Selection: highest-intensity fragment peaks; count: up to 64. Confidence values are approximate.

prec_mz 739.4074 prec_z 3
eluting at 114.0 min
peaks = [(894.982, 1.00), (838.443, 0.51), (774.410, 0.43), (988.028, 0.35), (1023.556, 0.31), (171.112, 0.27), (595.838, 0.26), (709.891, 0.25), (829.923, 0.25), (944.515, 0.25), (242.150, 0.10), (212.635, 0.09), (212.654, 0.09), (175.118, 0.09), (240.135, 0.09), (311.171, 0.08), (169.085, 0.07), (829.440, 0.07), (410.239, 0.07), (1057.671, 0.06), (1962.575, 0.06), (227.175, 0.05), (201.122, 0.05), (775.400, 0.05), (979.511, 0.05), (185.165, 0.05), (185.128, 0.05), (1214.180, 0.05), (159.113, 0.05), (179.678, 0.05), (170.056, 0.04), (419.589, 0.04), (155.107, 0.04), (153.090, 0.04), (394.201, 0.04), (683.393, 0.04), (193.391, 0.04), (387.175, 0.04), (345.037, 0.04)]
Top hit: GIASVLQELN[Deamidated]VTVVTSLC[Carbamidomethyl]RR
Certainty: very likely
Precursor mass error: +0.4 ppm | Intensity explained: 80% | Species: Homo sapiens | Order not shown by the fragments: G1-I2, L9-N10, V11-R19
Peaks accounted for: 894.982 y15 2+ | 838.443 y14 2+ | 774.410 y13 2+ | 988.028 y17 2+ | 1023.556 y18 2+ | 171.112 b2 | 595.838 y10 2+ | 709.891 y12 2+ | 829.923 y14-NH3 2+ | 944.515 y16 2+ | 242.150 b3 | 175.118 y1 | 311.171 b4-H2O | 829.440 y14-H2O 2+ | 410.239 b5-H2O | 201.122 int. VT | 979.511 y17-NH3 2+ | 185.128 int. IA

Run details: The biological material was derived from Homo sapiens. Sample conditions: material: lung tissue; clinical group: adjacent non-malignant lung tissue; method: nanoLC-MS/MS, Q Exactive Plus, data-dependent, label-free. Proteolytic enzyme: trypsin. For these spectra the fragmentation method was HCD.